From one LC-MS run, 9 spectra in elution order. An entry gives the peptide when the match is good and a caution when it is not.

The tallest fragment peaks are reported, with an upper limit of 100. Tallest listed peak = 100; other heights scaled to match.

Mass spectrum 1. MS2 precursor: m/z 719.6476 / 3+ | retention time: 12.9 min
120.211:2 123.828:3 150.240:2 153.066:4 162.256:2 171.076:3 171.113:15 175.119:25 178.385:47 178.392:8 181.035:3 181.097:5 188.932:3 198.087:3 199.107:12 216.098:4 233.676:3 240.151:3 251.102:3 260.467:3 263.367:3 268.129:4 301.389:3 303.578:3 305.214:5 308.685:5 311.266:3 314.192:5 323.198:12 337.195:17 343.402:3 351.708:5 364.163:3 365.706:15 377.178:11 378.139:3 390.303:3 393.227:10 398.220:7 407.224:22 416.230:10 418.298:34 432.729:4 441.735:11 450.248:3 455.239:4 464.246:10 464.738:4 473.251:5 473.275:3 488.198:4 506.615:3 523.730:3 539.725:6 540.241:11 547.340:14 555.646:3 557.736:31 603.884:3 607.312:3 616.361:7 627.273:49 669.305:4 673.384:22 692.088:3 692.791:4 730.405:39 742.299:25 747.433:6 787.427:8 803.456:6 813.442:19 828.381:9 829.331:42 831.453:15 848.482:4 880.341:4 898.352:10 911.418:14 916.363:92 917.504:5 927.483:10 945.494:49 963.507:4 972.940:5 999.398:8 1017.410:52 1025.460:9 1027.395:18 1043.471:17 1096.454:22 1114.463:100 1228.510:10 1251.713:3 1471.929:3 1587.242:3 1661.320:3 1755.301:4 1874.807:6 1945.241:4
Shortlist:
#1 [TMTpro]-LES[Phospho]GGTNPTSSDSYSDR [99%]
Calculated monoisotopic mass: 2155.9231 Da | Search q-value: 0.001 | Protein: Protein phosphatase 1 regulatory subunit 12B (Ppp1r12b, Q8BG95) | Residues: 831-847 | Taxon: Mus musculus | Order taken from the database: S3-G5, S15-D16
Labelled peaks:
m/z 171.11: internal-PT-CO
m/z 175.12: y1
m/z 181.10: internal-PT-H2O
m/z 198.09: internal-TN-H2O
m/z 199.11: internal-PT
m/z 216.10: internal-TN
m/z 251.10: internal-SY
m/z 305.21: tag ion
m/z 377.18: y3
m/z 390.30: a1
m/z 418.30: b1
m/z 488.20: internal-PTSSD
m/z 540.24: y4
m/z 547.34: b2
m/z 557.74: y10(2+)
m/z 616.36: b3-H3PO4
m/z 627.27: y5
m/z 673.38: b4-H3PO4
m/z 730.41: b5-H3PO4
m/z 742.30: y6
m/z 828.38: b5
m/z 829.33: y7
m/z 831.45: b6-H3PO4
m/z 898.35: y8-H2O
m/z 911.42: b6-H2O
m/z 916.36: y8
m/z 945.49: b7-H3PO4
m/z 999.40: y9-H2O
m/z 1017.41: y9
m/z 1025.46: b7-H2O
m/z 1043.47: b7
m/z 1096.45: y10-H2O
m/z 1114.46: y10
m/z 1228.51: y11

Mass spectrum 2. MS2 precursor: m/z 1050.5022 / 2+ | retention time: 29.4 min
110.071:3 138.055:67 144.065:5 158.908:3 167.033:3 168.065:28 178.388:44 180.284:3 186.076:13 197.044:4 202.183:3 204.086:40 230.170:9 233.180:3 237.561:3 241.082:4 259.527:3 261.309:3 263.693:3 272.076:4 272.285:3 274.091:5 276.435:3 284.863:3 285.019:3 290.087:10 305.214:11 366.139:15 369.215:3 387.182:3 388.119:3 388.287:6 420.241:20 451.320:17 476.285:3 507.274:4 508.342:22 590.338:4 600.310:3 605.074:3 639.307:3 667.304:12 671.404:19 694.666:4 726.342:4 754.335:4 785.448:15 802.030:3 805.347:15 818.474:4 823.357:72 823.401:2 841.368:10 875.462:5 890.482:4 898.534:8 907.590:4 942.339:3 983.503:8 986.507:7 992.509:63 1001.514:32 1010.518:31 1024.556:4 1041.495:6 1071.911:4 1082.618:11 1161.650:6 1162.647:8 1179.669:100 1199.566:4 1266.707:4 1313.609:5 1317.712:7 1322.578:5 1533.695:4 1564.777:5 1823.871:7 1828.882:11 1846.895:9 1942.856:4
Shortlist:
#1 [TMTpro]-DSC[Carbamidomethyl]SS[Phospho]PPSLNYGK[TMTpro] [90%]
#2 [TMTpro]-DSC[Carbamidomethyl]S[Phospho]SPPSLNYGK[TMTpro] [5%]
Localization is not certain.
Calculated monoisotopic mass: 2098.9892 Da | Protein: Protein Shroom2 (Shroom2, A2ALU4) | Residues: 1161-1173 | Taxon: Mus musculus | Order taken from the database: P7-S8
Labelled peaks under the best match:
m/z 305.21: tag ion
m/z 420.24: b1
m/z 451.32: y1
m/z 507.27: b2
m/z 508.34: y2
m/z 590.34: y8(2+)
m/z 639.31: a3
m/z 667.30: b3
m/z 671.40: y3
m/z 726.34: a4
m/z 754.34: b4
m/z 785.45: y4
m/z 823.36: b5-H3PO4
m/z 898.53: y5
m/z 1001.51: precursor-H3PO4(2+)
m/z 1041.50: precursor-H2O(2+)
m/z 1082.62: y7
m/z 1161.65: y8-H2O
m/z 1162.65: y8-NH3
m/z 1179.67: y8

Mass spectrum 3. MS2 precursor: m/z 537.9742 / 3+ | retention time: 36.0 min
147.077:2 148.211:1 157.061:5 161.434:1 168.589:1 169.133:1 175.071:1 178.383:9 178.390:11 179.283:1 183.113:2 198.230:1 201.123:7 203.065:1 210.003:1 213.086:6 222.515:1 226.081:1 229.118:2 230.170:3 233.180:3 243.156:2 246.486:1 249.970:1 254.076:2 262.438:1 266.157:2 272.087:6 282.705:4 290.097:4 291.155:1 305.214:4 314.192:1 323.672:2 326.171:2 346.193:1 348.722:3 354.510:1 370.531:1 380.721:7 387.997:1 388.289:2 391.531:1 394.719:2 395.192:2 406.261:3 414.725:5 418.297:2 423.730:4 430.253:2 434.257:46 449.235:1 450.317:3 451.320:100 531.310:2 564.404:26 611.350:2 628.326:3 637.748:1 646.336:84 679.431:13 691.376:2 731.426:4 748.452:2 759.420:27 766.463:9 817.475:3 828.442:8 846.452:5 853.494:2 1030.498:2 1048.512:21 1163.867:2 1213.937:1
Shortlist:
#1 [TMTpro]-EPDLSSDIK[TMTpro] [99%]
Calculated monoisotopic mass: 1610.9012 Da | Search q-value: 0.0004 | Order taken from the database: none
Labelled peaks:
m/z 147.08: internal-SS-CO
m/z 157.06: internal-SS-H2O
m/z 175.07: internal-SS
m/z 183.11: internal-LS-H2O
m/z 201.12: internal-LS
m/z 203.07: internal-SD
m/z 213.09: internal-PD
m/z 229.12: internal-DL
m/z 272.09: internal-SSD-H2O
m/z 282.71: y2(2+)
m/z 290.10: internal-SSD
m/z 305.21: tag ion
m/z 326.17: internal-PDL
m/z 406.26: a1
m/z 434.26: b1
m/z 451.32: y1
m/z 531.31: b2
m/z 564.40: y2
m/z 628.33: b3-H2O
m/z 646.34: b3
m/z 679.43: y3
m/z 731.43: a4
m/z 748.45: y4-H2O
m/z 759.42: b4
m/z 766.46: y4
m/z 828.44: b5-H2O
m/z 846.45: b5
m/z 853.49: y5
m/z 1030.50: b7-H2O
m/z 1048.51: b7

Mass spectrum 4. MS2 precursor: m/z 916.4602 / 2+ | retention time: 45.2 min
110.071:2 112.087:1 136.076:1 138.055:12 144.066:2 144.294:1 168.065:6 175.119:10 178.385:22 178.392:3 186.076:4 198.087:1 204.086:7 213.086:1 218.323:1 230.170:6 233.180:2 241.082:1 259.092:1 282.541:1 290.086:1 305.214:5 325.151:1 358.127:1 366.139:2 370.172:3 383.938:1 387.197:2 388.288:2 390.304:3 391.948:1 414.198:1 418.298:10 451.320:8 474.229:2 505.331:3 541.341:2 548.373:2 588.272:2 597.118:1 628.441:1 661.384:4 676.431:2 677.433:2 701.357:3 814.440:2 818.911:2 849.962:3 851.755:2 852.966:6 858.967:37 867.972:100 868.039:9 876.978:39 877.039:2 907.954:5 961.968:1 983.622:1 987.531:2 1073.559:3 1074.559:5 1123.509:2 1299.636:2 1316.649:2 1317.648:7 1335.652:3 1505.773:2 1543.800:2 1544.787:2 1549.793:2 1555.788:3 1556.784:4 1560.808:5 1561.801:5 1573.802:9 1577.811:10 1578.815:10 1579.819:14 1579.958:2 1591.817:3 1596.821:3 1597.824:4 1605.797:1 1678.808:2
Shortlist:
#1 [TMTpro]-LSSS[Phospho]SATLLNSPDR [45%]
#2 [TMTpro]-LSS[Phospho]SSATLLNSPDR [35%]
#3 something else [20%]
Localization is not certain.
Protein: Ensconsin (Map7, O88735) | Residues: 199-212 | Taxon: Mus musculus
Labelled peaks under the best match:
m/z 112.09: imm R-NH3
m/z 175.12: y1
m/z 305.21: tag ion
m/z 370.17: y3-NH3
m/z 387.20: y3
m/z 390.30: a1
m/z 418.30: b1
m/z 474.23: y4
m/z 505.33: b2
m/z 588.27: y5
m/z 661.38: b4-H3PO4
m/z 701.36: y6
m/z 814.44: y7
m/z 907.95: precursor-NH3(2+)
m/z 1073.56: y10
m/z 1074.56: y10+i
m/z 1316.65: y13-H3PO4

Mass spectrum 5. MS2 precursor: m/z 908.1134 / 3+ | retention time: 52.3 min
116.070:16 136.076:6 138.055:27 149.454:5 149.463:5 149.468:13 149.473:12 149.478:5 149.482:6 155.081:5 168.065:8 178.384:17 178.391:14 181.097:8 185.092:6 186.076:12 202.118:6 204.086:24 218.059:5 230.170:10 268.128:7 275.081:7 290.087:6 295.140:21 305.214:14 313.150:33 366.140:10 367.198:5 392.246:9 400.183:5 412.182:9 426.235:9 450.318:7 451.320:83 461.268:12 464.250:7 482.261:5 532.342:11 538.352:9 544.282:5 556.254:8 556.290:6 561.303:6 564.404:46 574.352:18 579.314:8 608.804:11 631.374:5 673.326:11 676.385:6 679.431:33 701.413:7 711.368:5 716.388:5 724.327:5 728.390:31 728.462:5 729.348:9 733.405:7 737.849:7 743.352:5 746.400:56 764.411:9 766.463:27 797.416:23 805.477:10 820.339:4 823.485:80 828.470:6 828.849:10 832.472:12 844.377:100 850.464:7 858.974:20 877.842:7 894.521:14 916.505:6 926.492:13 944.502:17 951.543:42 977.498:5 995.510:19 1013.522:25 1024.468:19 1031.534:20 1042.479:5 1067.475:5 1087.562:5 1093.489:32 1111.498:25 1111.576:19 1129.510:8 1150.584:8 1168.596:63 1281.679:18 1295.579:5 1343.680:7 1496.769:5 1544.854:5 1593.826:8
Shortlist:
#1 [TMTpro]-SS[Phospho]LGDPTSPSQLGC[Carbamidomethyl]GAGSDLK[TMTpro] [95%]
Calculated monoisotopic mass: 2721.3178 Da | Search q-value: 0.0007 | Protein: Ubiquitin carboxyl-terminal hydrolase MINDY-2 (Mindy2, Q6PDI6) | Residues: 56-76 | Taxon: Mus musculus | Order taken from the database: S2-G4, P6-T7, S10-Q11
Labelled peaks:
m/z 185.09: internal-SP
m/z 218.06: internal-GC[Carbamidomethyl]
m/z 275.08: internal-GC[Carbamidomethyl]G
m/z 295.14: internal-PSQ-H2O
m/z 305.21: tag ion
m/z 313.15: internal-PSQ
m/z 392.25: b1
m/z 400.18: internal-SPSQ
m/z 426.24: internal-PSQL
m/z 451.32: y1
m/z 461.27: b2-H3PO4
m/z 556.29: y8(2+)
m/z 564.40: y2
m/z 574.35: b3-H3PO4
m/z 631.37: b4-H3PO4
m/z 679.43: y3
m/z 729.35: b4
m/z 746.40: b5-H3PO4
m/z 766.46: y4
m/z 797.42: y13(2+)
m/z 805.48: y5-H2O
m/z 823.49: y5
m/z 844.38: b5
m/z 894.52: y6
m/z 944.50: b7-H3PO4
m/z 951.54: y7
m/z 1024.47: b7-H2O
m/z 1031.53: b8-H3PO4
m/z 1042.48: b7
m/z 1111.50: b8-H2O
m/z 1111.58: y8
m/z 1129.51: b8
m/z 1150.58: y9-H2O
m/z 1168.60: y9
m/z 1281.68: y10
m/z 1295.58: b10-H2O
m/z 1343.68: b11-H3PO4
m/z 1496.77: y12
m/z 1593.83: y13

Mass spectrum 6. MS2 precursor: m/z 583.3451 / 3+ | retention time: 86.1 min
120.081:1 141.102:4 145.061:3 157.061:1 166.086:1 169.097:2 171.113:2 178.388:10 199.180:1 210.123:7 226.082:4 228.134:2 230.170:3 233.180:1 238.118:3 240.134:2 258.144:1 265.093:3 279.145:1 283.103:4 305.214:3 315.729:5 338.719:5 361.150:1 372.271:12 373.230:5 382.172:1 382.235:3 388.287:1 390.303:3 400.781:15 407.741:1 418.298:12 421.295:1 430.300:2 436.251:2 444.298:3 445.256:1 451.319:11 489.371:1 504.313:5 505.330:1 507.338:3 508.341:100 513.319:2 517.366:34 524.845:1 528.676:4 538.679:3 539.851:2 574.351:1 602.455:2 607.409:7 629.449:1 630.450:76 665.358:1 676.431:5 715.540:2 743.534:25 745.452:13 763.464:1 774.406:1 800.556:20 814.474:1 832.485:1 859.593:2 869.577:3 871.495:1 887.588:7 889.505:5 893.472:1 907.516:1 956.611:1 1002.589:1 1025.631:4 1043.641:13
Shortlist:
#1 [TMTpro]-LVLLGSSS[Phospho]VGK[TMTpro] [95%]
Calculated monoisotopic mass: 1747.0142 Da | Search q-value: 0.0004 | Protein: Ras-related protein Rab-17 (Rab17, P35292) | Residues: 22-32 | Taxon: Mus musculus | Order taken from the database: none
Labelled peaks:
m/z 145.06: internal-GS
m/z 171.11: internal-LG
m/z 240.13: internal-LGS-H2O
m/z 258.14: internal-LGS
m/z 305.21: tag ion
m/z 338.72: y4-H3PO4(2+)
m/z 382.24: y5-H3PO4(2+)
m/z 390.30: a1
m/z 418.30: b1
m/z 451.32: y1
m/z 489.37: a2
m/z 508.34: y2
m/z 517.37: b2
m/z 602.46: a3
m/z 607.41: y3
m/z 630.45: b3
m/z 676.43: y4-H3PO4
m/z 715.54: a4
m/z 743.53: b4
m/z 763.46: y5-H3PO4
m/z 774.41: y4
m/z 800.56: b5
m/z 859.59: a6
m/z 869.58: b6-H2O
m/z 887.59: b6
m/z 907.52: y7-H3PO4
m/z 956.61: b7-H2O
m/z 1043.64: b8-H3PO4

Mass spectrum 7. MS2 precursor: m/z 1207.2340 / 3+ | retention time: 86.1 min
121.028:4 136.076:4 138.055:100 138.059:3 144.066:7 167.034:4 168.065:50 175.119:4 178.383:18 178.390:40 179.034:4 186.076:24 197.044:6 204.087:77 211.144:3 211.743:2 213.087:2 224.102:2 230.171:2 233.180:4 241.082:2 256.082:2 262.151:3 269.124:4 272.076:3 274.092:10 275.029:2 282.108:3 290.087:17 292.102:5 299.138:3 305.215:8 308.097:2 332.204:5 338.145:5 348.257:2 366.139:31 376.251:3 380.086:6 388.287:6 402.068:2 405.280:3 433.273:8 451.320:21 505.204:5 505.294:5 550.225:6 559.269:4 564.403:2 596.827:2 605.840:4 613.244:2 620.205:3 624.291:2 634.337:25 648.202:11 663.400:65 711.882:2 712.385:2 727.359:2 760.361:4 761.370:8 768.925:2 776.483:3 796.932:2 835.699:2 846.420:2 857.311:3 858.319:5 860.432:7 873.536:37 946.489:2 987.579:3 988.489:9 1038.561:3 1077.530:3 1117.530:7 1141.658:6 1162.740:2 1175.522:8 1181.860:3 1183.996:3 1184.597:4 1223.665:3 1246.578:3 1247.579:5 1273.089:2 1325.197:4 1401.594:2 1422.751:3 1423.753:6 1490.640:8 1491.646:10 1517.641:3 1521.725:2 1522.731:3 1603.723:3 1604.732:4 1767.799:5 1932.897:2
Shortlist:
#1 [TMTpro]-AEEPEQEEEDLYYGLPDS[Phospho]PGNPLPDK[TMTpro] [98%]
Calculated monoisotopic mass: 3618.6788 Da | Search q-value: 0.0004 | Protein: Barttin (Bsnd, Q8VIM4) | Residues: 272-297 | Taxon: Mus musculus | Order taken from the database: P4-E5, E9-D10, Y12-S18, P19-G20, P24-D25
Labelled peaks:
m/z 136.08: imm Y
m/z 269.12: internal-PGN
m/z 305.22: tag ion
m/z 332.20: y3(2+)
m/z 348.26: a1
m/z 376.25: b1
m/z 380.09: internal-PDS[Phospho]
m/z 451.32: y1
m/z 505.29: b2
m/z 605.84: y9-H3PO4(2+)
m/z 613.24: internal-PEQEE
m/z 634.34: b3
m/z 648.20: internal-PDS[Phospho]PGN
m/z 663.40: y3
m/z 711.88: y11-H3PO4(2+)
m/z 712.39: y11-H3PO4(2+)+i
m/z 776.48: y4
m/z 796.93: y13-H3PO4(2+)
m/z 860.43: b5
m/z 873.54: y5
m/z 987.58: y6
m/z 988.49: b6
m/z 1117.53: b7
m/z 1141.66: y8
m/z 1246.58: b8
m/z 1422.75: y11-H3PO4
m/z 1423.75: y11-H3PO4+i
m/z 1490.64: b10
m/z 1491.65: b10+i
m/z 1603.72: b11
m/z 1604.73: b11+i

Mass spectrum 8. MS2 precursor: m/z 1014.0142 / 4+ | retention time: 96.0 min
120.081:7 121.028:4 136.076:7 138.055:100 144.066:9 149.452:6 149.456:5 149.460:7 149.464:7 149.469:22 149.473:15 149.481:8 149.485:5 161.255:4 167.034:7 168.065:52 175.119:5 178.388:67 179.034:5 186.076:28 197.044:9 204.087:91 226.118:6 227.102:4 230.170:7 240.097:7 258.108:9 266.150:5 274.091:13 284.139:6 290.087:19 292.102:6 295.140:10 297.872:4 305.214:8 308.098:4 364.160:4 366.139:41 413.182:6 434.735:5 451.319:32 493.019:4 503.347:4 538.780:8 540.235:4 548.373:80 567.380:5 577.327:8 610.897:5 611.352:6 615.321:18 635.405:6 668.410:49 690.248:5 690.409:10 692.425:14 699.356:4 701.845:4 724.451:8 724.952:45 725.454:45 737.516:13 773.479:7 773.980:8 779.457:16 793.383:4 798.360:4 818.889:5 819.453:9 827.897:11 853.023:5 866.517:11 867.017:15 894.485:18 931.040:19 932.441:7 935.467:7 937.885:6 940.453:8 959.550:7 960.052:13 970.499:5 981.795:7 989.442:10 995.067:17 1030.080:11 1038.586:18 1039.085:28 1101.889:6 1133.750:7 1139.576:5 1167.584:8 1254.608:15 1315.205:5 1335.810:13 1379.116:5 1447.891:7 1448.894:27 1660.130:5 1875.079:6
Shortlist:
#1 [TMTpro]-K[TMTpro]PSLVSDLPWEGASPQS[Phospho]PSFSGSEDSGSPK[TMTpro] [90%]
#2 [TMTpro]-K[TMTpro]PSLVSDLPWEGASPQSPS[Phospho]FSGSEDSGSPK[TMTpro] [5%]
Localization is not certain.
Calculated monoisotopic mass: 4052.0238 Da | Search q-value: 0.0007 | Protein: Beta-2-syntrophin (Sntb2, Q61235) | Residues: 186-215 | Taxon: Mus musculus | Order taken from the database: P2-V5, P15-S17, P18-F20, G22-E24
Labelled peaks under the best match:
m/z 120.08: imm F
m/z 240.10: internal-EGA-H2O
m/z 258.11: internal-EGA
m/z 305.21: tag ion
m/z 413.18: internal-PWE
m/z 451.32: y1
m/z 548.37: y2
m/z 567.38: b5(2+)
m/z 610.90: b6(2+)
m/z 635.41: y3
m/z 668.41: b7(2+)
m/z 692.43: y4
m/z 724.95: b8(2+)
m/z 725.45: b8(2+)+i
m/z 737.52: b1
m/z 773.48: b9(2+)
m/z 773.98: b9(2+)+i
m/z 779.46: y5
m/z 793.38: y13(2+)
m/z 827.90: y14-H3PO4(2+)
m/z 866.52: b10(2+)
m/z 867.02: b10(2+)+i
m/z 894.49: y6
m/z 931.04: b11(2+)
m/z 940.45: y16-H3PO4(2+)
m/z 959.55: b12(2+)
m/z 960.05: b12(2+)+i
m/z 989.44: y16(2+)
m/z 995.07: b13(2+)
m/z 1030.08: b14-NH3(2+)
m/z 1038.59: b14(2+)
m/z 1039.09: b14(2+)+i
m/z 1133.75: b5
m/z 1167.58: y9
m/z 1254.61: y10
m/z 1335.81: b7
m/z 1448.89: b8

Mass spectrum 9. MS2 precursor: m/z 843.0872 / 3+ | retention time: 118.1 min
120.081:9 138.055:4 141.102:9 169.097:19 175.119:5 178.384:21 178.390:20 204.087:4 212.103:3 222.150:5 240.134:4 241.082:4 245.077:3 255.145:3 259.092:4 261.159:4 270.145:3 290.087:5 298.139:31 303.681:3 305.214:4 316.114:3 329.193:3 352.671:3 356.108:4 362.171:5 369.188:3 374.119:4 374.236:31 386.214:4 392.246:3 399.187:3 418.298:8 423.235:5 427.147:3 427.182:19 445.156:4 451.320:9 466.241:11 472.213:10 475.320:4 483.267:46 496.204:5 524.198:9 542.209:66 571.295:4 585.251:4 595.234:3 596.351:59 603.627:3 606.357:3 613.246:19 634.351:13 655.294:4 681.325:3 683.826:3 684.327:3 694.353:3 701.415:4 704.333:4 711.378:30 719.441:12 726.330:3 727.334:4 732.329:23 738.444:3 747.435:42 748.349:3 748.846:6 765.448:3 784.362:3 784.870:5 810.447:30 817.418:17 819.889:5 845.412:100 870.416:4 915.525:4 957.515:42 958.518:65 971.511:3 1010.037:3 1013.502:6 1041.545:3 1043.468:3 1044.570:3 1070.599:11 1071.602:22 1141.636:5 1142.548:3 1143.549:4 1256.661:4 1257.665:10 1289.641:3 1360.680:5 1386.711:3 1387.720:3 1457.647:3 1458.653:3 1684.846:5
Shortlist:
#1 [TMTpro]-S[Phospho]PYLPAEEDALFVDLPGGPR [99%]
Calculated monoisotopic mass: 2526.2368 Da | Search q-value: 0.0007 | Protein: Pleckstrin homology domain-containing family A member 7 (Plekha7, Q3UIL6) | Residues: 362-381 | Taxon: Mus musculus | Order taken from the database: P2-Y3, P5-A6, G18-P19
Labelled peaks:
m/z 120.08: imm F
m/z 141.10: internal-PA-CO
m/z 169.10: internal-PA
m/z 175.12: y1
m/z 212.10: internal-PGG
m/z 241.08: internal-EE-H2O
m/z 245.08: internal-ED
m/z 255.15: y2-NH3
m/z 259.09: internal-EE
m/z 261.16: internal-LF
m/z 298.14: internal-PAE
m/z 305.21: tag ion
m/z 316.11: internal-EDA
m/z 329.19: y3
m/z 356.11: internal-EED-H2O
m/z 362.17: internal-FVD
m/z 369.19: y4-NH3
m/z 374.12: internal-EED
m/z 386.21: y4
m/z 427.18: internal-PAEE
m/z 445.16: internal-AEED
m/z 466.24: y5-NH3
m/z 472.21: b1
m/z 483.27: y5
m/z 542.21: internal-PAEED
m/z 596.35: y6
m/z 613.25: internal-PAEEDA
m/z 634.35: b3-H3PO4
m/z 694.35: y7-NH3
m/z 704.33: a3
m/z 711.38: y7
m/z 732.33: b3
m/z 747.44: b4-H3PO4
m/z 810.45: y8
m/z 817.42: a4
m/z 845.41: b4
m/z 915.53: b6-H3PO4
m/z 957.52: y9
m/z 1013.50: b6
m/z 1044.57: b7-H3PO4
m/z 1070.60: y10
m/z 1141.64: y11
m/z 1142.55: b7
m/z 1143.55: b7+i
m/z 1256.66: y12
m/z 1457.65: b10
m/z 1458.65: b10+i

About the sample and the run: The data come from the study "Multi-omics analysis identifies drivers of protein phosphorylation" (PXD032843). Sample from Mus musculus. Urea lysis, reduction/alkylation, Lys-C/trypsin digestion, TMT16plex (heart, kidney) or TMT11plex (liver) labelling with pooled reference channel, Fe-NTA phosphopeptide enrichment; nanoLC on Orbitrap Eclipse/Lumos, SPS-MS3, FAIMS. Sample conditions: strain: Collaborative Cross strains (mixed in multiplex); material: kidney; treatment: fasted 6 hours; extract: Fe-NTA phosphopeptide enrichment; multiplexed samples: male and female mice of 58 Collaborative Cross strains plus pooled reference. Cleavage enzyme: trypsin. MS/MS fragmentation: HCD.